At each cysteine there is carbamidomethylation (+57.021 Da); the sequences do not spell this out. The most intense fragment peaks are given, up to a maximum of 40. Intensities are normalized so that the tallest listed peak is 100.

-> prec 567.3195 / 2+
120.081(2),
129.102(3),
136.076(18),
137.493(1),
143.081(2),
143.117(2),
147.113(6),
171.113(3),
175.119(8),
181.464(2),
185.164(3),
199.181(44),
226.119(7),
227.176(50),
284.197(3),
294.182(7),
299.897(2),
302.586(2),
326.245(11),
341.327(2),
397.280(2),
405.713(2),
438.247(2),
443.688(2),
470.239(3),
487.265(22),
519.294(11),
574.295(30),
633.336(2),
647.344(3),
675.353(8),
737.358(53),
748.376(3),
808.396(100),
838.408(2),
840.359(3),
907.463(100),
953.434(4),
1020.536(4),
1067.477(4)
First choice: ILVAYSPTNR - 0.99
Elemental formula: C51H84N14O15
Theoretical neutral mass: 1132.6241 Da
Precursor mass error: +0.3 ppm
Explained intensity: 84%
Bonds covered: 6 of 9
Protein's organism: Trichoplusia ni
Assigned peaks: y(1) (175.119); y(4) (487.265); y(5) (574.295); y(6) (737.358); y(7) (808.396); y(8) (907.463); b(2) (227.176); b(3) (326.245); b(4) (397.280); y(4)-NH3 (470.239); a(2) (199.181); int VA-CO (143.117); int VA (171.113); int LVA (284.197); Y immonium (136.076)

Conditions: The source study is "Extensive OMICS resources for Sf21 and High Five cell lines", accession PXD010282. Species listed for the study: Spodoptera frugiperda and Trichoplusia ni. Sample details: strain: High Five; material: cells; extract: tryptic peptides, high pH reversed-phase prefractionated; method: MaxQuant Andromeda peak list, HCD FTMS. Protease used: trypsin. Peaks come from MaxQuant's processed lists, in which most multiply charged fragments are given as 1+.